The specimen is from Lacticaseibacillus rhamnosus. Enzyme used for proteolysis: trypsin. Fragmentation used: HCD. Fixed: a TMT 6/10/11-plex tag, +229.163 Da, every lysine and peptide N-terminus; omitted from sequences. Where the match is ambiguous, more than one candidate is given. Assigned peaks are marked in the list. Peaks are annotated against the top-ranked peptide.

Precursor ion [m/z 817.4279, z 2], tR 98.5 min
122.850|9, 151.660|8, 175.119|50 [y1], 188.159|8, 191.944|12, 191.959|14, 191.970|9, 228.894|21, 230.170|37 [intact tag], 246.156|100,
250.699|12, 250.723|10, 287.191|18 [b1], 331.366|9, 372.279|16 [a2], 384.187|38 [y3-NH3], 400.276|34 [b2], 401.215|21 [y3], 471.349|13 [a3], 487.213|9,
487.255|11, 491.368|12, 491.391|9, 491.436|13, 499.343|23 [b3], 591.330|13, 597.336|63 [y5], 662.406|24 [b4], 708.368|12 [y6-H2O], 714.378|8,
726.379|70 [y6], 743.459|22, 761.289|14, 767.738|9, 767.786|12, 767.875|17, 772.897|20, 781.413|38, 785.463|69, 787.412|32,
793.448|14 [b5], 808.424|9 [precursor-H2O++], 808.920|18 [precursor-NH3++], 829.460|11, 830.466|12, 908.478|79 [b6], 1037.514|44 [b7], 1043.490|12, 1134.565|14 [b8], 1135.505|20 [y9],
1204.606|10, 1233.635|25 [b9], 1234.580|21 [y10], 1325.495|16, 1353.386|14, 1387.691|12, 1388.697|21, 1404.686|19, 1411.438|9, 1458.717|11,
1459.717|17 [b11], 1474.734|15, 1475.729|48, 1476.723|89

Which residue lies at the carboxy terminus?
Arginine, written R.

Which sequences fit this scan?
#1 GIVYMDEPVPER | near certain

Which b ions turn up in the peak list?
b1, b2, b3, b4, b5, b6, b7, b8, b9 and b11.